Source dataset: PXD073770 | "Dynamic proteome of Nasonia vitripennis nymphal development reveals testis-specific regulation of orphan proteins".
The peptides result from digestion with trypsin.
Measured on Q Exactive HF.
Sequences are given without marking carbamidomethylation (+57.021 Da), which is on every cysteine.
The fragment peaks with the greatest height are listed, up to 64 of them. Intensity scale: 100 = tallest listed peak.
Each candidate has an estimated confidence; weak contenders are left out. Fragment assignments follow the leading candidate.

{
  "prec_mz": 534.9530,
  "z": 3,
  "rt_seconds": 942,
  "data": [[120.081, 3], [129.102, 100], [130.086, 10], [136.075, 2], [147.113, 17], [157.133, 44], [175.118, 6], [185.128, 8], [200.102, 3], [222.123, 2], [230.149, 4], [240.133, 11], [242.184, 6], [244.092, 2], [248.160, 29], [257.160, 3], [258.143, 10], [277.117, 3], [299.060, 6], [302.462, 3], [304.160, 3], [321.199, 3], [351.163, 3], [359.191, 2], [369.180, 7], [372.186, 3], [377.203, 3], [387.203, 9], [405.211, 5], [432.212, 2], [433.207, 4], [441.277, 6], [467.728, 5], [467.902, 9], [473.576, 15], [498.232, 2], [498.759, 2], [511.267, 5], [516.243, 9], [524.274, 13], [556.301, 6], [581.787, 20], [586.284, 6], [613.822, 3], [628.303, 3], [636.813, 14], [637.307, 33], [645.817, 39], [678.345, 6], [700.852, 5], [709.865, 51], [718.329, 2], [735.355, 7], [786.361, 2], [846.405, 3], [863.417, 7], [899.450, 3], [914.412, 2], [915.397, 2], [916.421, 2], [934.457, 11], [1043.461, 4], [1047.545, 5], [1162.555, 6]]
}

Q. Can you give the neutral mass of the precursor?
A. 1601.837 Da, found by subtracting 1.00728 from the m/z and multiplying the difference by 3.

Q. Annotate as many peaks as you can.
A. 129.102 [y1-H2O+], 709.865 [y12++], 157.133 [a2+], 645.817 [y11++], 637.307 [y11-NH3++], 248.160 [y2+], 581.787 [y10++], 147.113 [y1+], 473.576 [y12+++], 636.813 [y11-H2O++], 524.274 [y9++], 934.457 [y8+], 130.086 [y1-NH3+], 185.128 [b2+], 735.355 [y6+], 863.417 [y7+], 678.345 [b12++], 441.277 [b4+], 556.301 [b5+], 1162.555 [y10+], 242.184 [internal-LK], 467.728 [y8++], 700.852 [y12-H2O++], 1047.545 [y9+], 230.149 [y2-H2O+], 200.102 [internal-AQ], 257.160 [internal-KQ], 377.203 [y3+], 846.405 [y7-NH3+], 613.822 [b11++], 372.186 [internal-KQD], 244.092 [internal-QD], 359.191 [y3-H2O+], 718.329 [y6-NH3+], 432.212 [y7++]

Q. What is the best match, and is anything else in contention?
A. ALKQDLAQSRDETK [almost certain]